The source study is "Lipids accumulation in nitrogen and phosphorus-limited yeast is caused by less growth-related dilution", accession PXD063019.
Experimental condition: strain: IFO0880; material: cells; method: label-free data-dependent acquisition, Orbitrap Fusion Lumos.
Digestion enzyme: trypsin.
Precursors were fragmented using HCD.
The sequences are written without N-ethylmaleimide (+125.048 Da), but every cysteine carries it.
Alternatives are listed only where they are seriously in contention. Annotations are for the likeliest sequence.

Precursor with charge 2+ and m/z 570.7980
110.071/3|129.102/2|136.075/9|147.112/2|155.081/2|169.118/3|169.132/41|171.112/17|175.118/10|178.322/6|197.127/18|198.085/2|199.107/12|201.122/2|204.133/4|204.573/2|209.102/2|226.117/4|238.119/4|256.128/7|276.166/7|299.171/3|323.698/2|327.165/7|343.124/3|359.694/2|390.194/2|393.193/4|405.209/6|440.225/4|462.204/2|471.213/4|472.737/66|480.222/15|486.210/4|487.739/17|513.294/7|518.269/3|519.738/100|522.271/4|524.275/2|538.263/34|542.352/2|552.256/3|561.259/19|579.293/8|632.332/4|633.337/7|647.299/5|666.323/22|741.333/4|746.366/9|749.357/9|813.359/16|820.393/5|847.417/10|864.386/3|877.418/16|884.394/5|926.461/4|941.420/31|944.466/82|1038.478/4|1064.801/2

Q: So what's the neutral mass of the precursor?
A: 1139.581 Da; that is (m/z − 1.00728) times 2.

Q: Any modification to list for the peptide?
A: No, there is none to report.

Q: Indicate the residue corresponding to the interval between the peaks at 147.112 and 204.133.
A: A residue mass of 57.021, that of glycine (G), matches the observed gap of 57.021.

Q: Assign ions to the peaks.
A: y9 at 944.47, y9²⁺ at 472.74, a2 at 169.13, b2 at 197.13, y8 at 847.42, y7 at 746.37, b3-H2O at 276.17, y6 at 647.30, y9-H2O at 926.46, y2 at 204.13, y10²⁺ at 522.27, y4 at 390.19, y1-H2O at 129.10, y1 at 147.11

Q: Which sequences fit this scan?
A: PVPTVEQGEGK (99%)

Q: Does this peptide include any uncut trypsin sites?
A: No site was missed.